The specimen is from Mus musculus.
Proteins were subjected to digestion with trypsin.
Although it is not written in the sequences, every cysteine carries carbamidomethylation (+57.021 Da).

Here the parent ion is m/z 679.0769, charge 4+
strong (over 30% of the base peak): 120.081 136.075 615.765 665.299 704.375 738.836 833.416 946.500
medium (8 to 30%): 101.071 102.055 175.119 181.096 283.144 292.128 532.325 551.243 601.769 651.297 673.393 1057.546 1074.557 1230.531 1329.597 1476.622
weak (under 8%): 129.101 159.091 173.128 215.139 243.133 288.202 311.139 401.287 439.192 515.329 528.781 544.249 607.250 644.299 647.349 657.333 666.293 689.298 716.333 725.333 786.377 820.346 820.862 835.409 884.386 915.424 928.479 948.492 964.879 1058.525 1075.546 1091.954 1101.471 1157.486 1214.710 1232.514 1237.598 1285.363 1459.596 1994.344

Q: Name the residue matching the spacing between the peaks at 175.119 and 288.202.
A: Delta = 113.083; match: leucine or isoleucine (L/I) (residue mass 113.084).

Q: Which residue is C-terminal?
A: That is arginine (R).

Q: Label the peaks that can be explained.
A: 175.119 y1, 288.202 y2, 401.287 y3, 532.325 y4, 647.349 y5, 704.375 y6, 833.416 y7, 946.500 y8, 1074.557 y9, 544.249 b4, 657.333 b5, 786.377 b6, 915.424 b7, 1101.471 b9, 551.243 b9²⁺, 1230.531 b10, 615.765 b10²⁺, 1329.597 b11, 665.299 b11²⁺, 738.836 b12²⁺, 884.386 b14²⁺, 928.479 y8-H2O, 528.781 y9-H2O²⁺, 607.250 b10-NH3²⁺, 215.139 IE-CO internal, 243.133 IE internal, 283.144 FY-CO internal, 292.128 YQ internal, 311.139 FY internal, 101.071 immonium Q, 102.055 immonium E, 120.081 immonium F, 136.075 immonium Y

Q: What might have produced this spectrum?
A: KDYHIEEGEEVFYQLEGDMILR
Match confidence: 0.99

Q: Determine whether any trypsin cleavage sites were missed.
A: 1 (after K1).

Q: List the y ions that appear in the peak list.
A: y1, y2, y3, y4, y5, y6, y7, y8 and y9.

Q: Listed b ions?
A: b4, b5, b6, b7, b9, b10, b11, b12 and b14.